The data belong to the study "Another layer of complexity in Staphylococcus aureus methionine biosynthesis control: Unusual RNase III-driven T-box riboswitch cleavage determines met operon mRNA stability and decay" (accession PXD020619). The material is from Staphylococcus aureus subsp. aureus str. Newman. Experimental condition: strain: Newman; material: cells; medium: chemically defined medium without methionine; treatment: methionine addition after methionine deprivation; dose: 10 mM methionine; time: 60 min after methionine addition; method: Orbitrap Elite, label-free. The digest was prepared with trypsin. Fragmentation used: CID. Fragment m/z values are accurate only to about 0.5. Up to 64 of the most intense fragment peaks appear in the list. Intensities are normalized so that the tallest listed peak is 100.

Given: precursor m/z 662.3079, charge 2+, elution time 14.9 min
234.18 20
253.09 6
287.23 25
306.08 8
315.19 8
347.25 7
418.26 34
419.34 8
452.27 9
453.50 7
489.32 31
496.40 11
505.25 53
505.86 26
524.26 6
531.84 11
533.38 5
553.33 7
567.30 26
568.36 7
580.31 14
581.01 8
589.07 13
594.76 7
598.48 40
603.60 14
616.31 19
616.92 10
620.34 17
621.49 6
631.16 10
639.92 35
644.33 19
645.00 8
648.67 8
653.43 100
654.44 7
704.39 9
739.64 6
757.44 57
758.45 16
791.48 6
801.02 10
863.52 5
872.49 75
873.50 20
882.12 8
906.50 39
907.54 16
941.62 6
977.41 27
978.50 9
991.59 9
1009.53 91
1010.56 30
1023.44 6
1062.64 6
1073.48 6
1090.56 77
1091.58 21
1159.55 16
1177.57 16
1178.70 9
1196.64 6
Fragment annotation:
234.18: y2 +SK
347.25: y3 +I
418.26: y4 +A
533.38: y5 +D
620.34: y6 +S
757.44: y7 +H
872.49: y8 +D
1009.53: y9 +H
505.25: y9^2
598.48: y10^2 +W
315.19: b2 +(+57.02)-AW
452.27: b3 +H
567.30: b4 +D
704.39: b5 +H
791.48: b6 +S
906.50: b7 +D
977.41: b8 +A
489.32: b8^2
1090.56: b9 +I
1177.57: b10 +S
991.59: y9-H2O
496.40: y9-H2O^2
1073.48: b9-NH3
1159.55: b10-H2O
287.23: a2
653.43: precursor-H2O^2
419.34: y4 M+1
568.36: b4 M+1
621.49: y6 M+1
758.45: y7 M+1
873.50: y8 M+1
907.54: b7 M+1
978.50: b8 M+1
1010.56: y9 M+1
1091.58: b9 M+1
1178.70: b10 M+1
Assignment: (+57.02)-AWHDHSDAISK (85%)
Modified residues: carbamidomethylation on the N-terminus; Theoretical neutral mass: 1322.6004 Da; Error: +0.7 ppm; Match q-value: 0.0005; Source protein: Alkyl hydroperoxide reductase C (ahpC, P0A0B5); Position in protein: 83-93; Species: Staphylococcus aureus; Precursor neutral mass: 1322.601 Da